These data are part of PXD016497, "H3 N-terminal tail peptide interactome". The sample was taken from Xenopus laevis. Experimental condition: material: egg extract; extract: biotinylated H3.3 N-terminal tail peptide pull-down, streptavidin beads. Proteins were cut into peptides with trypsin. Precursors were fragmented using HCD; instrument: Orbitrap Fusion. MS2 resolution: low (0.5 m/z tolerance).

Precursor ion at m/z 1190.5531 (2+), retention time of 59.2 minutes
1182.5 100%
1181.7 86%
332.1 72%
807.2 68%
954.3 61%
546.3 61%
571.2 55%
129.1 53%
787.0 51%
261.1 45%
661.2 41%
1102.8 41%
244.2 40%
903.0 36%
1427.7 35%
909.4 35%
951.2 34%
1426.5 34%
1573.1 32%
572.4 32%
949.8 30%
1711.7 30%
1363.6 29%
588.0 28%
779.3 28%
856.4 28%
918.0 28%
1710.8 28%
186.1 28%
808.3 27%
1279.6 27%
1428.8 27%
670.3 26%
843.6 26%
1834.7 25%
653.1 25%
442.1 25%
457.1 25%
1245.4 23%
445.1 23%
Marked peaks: 261.1: y2 +NK, 332.1: y3 +A, 445.1: y4 +I, 546.3: y5 +T, 661.2: y6 +D, 1279.6: y11, 1426.5: y12 +F, 1710.8: y14 +HF, 856.4: y14^2+, 442.1: b4, 571.2: b5 +E, 670.3: b6 +V, 807.2: b7 +H, 954.3: b8 +F, 787.0: b13^2+, 1834.7: b15 +FD, 918.0: b15^2+, 129.1: y1-18, 653.1: b6-17, 186.1: a2, 779.3: a7, 1181.7: precursor-18^2+, 1182.5: precursor-17^2+, 1427.7: y12 13C, 1711.7: y14 13C
Best match: NVNNEVHFFENNNFDTIANK
Match confidence: confident
Modifications: none
Intensity explained: 70%
Bond coverage: 12 of 19
Measured neutral mass: 2379.092 Da
Order taken from the database: N1-N4, E10-N13, N19-K20